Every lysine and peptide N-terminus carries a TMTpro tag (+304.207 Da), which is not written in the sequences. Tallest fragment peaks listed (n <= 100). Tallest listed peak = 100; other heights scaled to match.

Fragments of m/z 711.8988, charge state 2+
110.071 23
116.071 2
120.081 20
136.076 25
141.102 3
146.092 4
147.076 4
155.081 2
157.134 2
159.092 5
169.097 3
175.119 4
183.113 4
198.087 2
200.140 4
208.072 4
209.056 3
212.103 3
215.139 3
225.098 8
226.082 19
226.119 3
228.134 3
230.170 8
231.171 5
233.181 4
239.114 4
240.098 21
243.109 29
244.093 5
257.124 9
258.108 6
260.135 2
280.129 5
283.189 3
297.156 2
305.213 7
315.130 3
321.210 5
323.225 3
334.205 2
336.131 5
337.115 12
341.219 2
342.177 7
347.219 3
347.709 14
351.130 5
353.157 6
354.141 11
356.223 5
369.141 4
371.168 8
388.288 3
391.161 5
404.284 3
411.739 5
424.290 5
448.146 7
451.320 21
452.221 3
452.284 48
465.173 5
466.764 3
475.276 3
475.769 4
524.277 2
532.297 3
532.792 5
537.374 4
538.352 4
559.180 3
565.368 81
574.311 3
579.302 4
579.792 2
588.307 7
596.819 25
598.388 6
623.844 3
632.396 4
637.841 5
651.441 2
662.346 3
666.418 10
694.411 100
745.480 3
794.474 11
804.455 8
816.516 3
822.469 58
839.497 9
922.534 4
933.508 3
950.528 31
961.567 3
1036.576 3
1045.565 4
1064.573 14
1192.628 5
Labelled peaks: 231.171 = y2, 452.284 = b1, 565.368 = b2, 694.411 = b3, 822.469 = b4, 950.528 = b5, 1064.573 = b6, 1192.628 = b7, 341.219 = y3-H2O, 804.455 = b4-H2O, 933.508 = b5-NH3, 424.290 = a1, 537.374 = a2, 666.418 = a3, 794.474 = a4, 922.534 = a5, 1036.576 = a6, 200.140 = internal QV-CO, 228.134 = internal QV, 240.098 = internal EQ-H2O, 243.109 = internal QN, 257.124 = internal QQ, 258.108 = internal EQ, 342.177 = internal NQV, 371.168 = internal QQN, 120.081 = imm F, 305.213 = tag ion
Candidate: FLEQQNQVL, almost certain
PTMs: only the fixed ones; Elemental formula: C58[13C]7H104N14[15N]2O19; Calculated mass: 1421.7839 Da; Precursor error: -0.6 ppm; Intensity explained: 56%; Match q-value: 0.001; Specificity: one end was not made by the enzyme

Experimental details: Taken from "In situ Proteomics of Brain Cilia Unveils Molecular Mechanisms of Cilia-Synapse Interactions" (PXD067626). The analysed material came from Mus musculus. Sample conditions: extract: streptavidin-enriched biotinylated proteins; fraction: fraction 4. The digestion used trypsin. Fragmented using HCD.